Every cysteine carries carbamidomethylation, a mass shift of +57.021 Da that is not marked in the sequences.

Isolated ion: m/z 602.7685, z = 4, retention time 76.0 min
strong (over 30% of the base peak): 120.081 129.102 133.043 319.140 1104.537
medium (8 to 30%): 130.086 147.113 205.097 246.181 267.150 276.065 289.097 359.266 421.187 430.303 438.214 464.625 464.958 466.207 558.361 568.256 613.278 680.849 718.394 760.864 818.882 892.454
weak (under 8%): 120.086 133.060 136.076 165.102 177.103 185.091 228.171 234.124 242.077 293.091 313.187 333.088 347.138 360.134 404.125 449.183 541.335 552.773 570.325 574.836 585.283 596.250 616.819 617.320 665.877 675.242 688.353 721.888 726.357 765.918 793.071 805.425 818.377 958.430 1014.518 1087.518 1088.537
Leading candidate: FGNFFCDCGAKPDSSCQALVK 99%
Molecular formula: C103H154N28O33S3
Explained intensity: 79%
Protein: Protein purity of essence (LOC113494523, A0A7E5VK81)
Taxon: Trichoplusia ni
Residues the ladder does not order: F1-G2, G9-A10, P12-D13
Fragment ions: 120.081: Imm-F, 129.102: y1-H2O, 130.086: y1-NH3, 133.043: Imm-C(cam), 147.113: y1, 177.103: a2, 205.097: b2, 228.171: y2-H2O, 246.181: y2, 276.065: internal CD, 289.097: internal CQ, 313.187: internal QAL, 319.140: b3, 333.088: internal DCG, 359.266: y3, 360.134: internal CQA, 404.125: internal DCGA, 430.303: y4, 438.214: y8-NH3 2+, 449.183: b4-NH3, 466.207: b4, 541.335: y5-NH3, 552.773: y10 2+, 558.361: y5, 585.283: a5, 596.250: b5-NH3, 613.278: b5, 616.819: y11 2+, 617.320: y11 2+ 13C, 675.242: internal PDSSCQ, 680.849: y13 2+, 718.394: y6, 760.864: y14 2+, 805.425: y7, 818.377: y15 2+, 818.882: y15 2+ 13C, 892.454: y8, 1087.518: y10-NH3, 1104.537: y10

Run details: The sample was obtained from Trichoplusia ni. Experimental condition: strain: High Five cells; material: purified recombinant human UBR4/KCMF1/CALM1 complex with copurified insect proteins; extract: HisTrap affinity and size-exclusion purification. Enzyme: trypsin. Run on Orbitrap Exploris 480, fragmented with HCD.